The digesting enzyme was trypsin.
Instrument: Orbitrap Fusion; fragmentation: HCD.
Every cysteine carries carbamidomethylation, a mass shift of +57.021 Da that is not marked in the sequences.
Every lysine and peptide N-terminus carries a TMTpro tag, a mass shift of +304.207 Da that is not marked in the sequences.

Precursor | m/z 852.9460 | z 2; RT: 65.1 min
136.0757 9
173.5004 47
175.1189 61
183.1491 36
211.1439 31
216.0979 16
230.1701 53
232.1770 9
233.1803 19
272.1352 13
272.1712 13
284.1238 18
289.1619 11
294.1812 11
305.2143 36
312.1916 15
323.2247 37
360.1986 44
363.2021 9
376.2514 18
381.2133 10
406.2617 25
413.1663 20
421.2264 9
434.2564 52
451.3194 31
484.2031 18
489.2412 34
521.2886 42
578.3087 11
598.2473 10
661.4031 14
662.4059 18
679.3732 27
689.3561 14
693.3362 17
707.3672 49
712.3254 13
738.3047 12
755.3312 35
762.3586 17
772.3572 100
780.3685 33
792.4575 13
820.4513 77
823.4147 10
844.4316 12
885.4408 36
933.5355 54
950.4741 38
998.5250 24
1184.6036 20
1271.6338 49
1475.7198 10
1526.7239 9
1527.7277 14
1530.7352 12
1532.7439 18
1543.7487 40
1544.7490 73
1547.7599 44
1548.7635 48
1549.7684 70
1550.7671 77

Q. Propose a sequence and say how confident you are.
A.
#1 ESWLLPGEEANR 0.99

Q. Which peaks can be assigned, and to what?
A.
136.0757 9 unassigned
173.5004 47 unassigned
175.1189 61 y(1)
183.1491 36 internal LP-CO
211.1439 31 internal LP
216.0979 16 unassigned
230.1701 53 unassigned
232.1770 9 unassigned
233.1803 19 unassigned
272.1352 13 y(2)-NH3
272.1712 13 unassigned
284.1238 18 internal PGE
289.1619 11 y(2)
294.1812 11 unassigned
305.2143 36 tag ion
312.1916 15 unassigned
323.2247 37 unassigned
360.1986 44 y(3)
363.2021 9 unassigned
376.2514 18 unassigned
381.2133 10 unassigned
406.2617 25 a(1)
413.1663 20 internal PGEE
421.2264 9 unassigned
434.2564 52 b(1)
451.3194 31 unassigned
484.2031 18 internal PGEEA
489.2412 34 y(4)
521.2886 42 b(2)
578.3087 11 unassigned
598.2473 10 internal PGEEAN
661.4031 14 unassigned
662.4059 18 unassigned
679.3732 27 a(3)
689.3561 14 b(3)-H2O
693.3362 17 unassigned
707.3672 49 b(3)
712.3254 13 unassigned
738.3047 12 unassigned
755.3312 35 y(7)-NH3
762.3586 17 unassigned
772.3572 100 y(7)
780.3685 33 unassigned
792.4575 13 a(4)
820.4513 77 b(4)
823.4147 10 unassigned
844.4316 12 parent-NH3^2+
885.4408 36 y(8)
933.5355 54 b(5)
950.4741 38 unassigned
998.5250 24 y(9)
1184.6036 20 y(10)
1271.6338 49 y(11)
1475.7198 10 unassigned
1526.7239 9 unassigned
1527.7277 14 unassigned
1530.7352 12 unassigned
1532.7439 18 unassigned
1543.7487 40 unassigned
1544.7490 73 unassigned
1547.7599 44 unassigned
1548.7635 48 unassigned
1549.7684 70 unassigned
1550.7671 77 unassigned

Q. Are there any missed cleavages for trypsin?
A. None.

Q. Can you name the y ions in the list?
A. y1, y2, y3, y4, y7, y8, y9, y10 and y11.

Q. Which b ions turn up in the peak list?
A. b1, b2, b3, b4 and b5.